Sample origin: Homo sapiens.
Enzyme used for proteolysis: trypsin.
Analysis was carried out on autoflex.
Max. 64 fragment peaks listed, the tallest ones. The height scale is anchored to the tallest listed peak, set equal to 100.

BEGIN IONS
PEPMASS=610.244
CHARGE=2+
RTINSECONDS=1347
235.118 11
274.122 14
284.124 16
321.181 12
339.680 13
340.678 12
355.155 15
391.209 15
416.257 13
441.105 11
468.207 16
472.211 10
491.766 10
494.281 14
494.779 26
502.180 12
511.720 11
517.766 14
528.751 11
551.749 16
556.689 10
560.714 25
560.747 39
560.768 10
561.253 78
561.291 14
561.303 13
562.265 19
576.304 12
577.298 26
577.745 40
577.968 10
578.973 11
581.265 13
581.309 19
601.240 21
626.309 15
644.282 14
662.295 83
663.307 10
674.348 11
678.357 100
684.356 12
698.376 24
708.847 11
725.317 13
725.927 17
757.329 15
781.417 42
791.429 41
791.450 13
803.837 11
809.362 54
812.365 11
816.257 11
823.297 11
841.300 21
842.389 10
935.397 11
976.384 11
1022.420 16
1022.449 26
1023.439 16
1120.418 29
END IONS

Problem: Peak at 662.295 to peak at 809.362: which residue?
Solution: A gap of 147.067 fits phenylalanine (F), residue mass 147.068.

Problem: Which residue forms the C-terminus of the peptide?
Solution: Lysine, written K.

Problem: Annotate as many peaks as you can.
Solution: 321.18 is y3, 662.30 is y6, 809.36 is y7, 976.38 is y8, 1120.42 is y10, 560.71 is y10 2+, 274.12 is y5-H2O 2+, 644.28 is y6-H2O, 935.40 is y9-H3PO4, 468.21 is y9-H3PO4 2+, 1022.45 is y10-H3PO4, 511.72 is y10-H3PO4 2+, 561.25 is parent-H3PO4 2+, 601.24 is parent-H2O 2+

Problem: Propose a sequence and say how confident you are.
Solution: VSGS(+79.97)FPEDSSK (0.85) / VS(+79.97)GSFPEDSSK (0.15)
Positional isomers that this scan does not fully resolve.

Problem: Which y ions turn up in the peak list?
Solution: y3, y6, y7, y8 and y10.

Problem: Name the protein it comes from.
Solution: Syntaxin-7 (STX7, O15400), residues 128 to 138.

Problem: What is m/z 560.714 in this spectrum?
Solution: It is y10 2+ at m/z 560.714: the last 10 residues (SGSFPEDSSK), charge 2+.